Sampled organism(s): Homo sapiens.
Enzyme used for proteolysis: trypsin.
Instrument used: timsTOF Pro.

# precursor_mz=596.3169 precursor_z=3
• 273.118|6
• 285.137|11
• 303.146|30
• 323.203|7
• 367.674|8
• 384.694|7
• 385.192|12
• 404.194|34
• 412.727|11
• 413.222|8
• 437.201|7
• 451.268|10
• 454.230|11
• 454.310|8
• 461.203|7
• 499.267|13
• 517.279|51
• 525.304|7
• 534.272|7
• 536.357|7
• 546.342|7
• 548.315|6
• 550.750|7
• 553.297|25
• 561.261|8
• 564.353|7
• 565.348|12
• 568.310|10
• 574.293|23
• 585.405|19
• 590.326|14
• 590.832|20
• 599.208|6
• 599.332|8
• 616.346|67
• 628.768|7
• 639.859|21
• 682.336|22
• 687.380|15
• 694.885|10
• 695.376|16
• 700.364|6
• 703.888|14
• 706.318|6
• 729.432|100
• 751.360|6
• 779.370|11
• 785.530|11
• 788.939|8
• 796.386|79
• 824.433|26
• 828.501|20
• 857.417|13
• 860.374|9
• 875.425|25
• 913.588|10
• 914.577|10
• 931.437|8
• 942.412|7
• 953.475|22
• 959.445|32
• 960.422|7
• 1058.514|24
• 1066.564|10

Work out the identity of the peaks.
  303.146 y2
  404.194 y3
  517.279 y4
  616.346 y5
  729.432 y6
  828.501 y7
  454.230 b5
  553.297 b6
  682.336 b7
  796.386 b8
  959.445 b9
  1058.514 b10
  285.137 y2-H2O
  499.267 y4-H2O
  942.412 b9-NH3
  525.304 a6
  451.268 internal VLTH

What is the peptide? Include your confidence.
APVGEVENYVIVLTHF 0.99

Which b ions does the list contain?
b5, b6, b7, b8, b9 and b10.

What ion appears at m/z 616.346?
The signal at m/z 616.346 corresponds to y5, namely the last 5 residues (VLTHF), charge 1+.

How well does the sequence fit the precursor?
We calculate m/z 596.3173, so the error is -0.7 ppm.

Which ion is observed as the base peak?
The ion y6 accounts for m/z 729.432: the last 6 residues (IVLTHF), charge 1+.